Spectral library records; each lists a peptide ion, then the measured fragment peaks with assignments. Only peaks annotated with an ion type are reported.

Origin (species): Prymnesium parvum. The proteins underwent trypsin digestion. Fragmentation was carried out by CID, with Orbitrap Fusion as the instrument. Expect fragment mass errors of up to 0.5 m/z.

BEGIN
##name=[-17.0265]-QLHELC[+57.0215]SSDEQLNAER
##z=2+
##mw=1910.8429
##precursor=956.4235
#M/Z|I|Ion
1148.5|100|y10
491.3|94|b4
1308.6|92|y11
1421.7|87|y12
844.4|83|y14++
604.3|79|b5
859.4|69|y7
1423.6|67|b12
362.1|56|b3
1149.5|54|y10 isotope
1061.4|52|y9
1053.4|44|b9
602.2|39|y5
1309.6|37|y11 isotope
730.3|33|y6
764.2|33|b6
1422.6|30|y12 isotope
1291.5|29|y11-NH3
947.4|27|precursor-H2O++
492.2|23|b4 isotope
489.1|23|y4
974.6|20|y8
1737.9|20|b15
END
Reliability: confident, 99%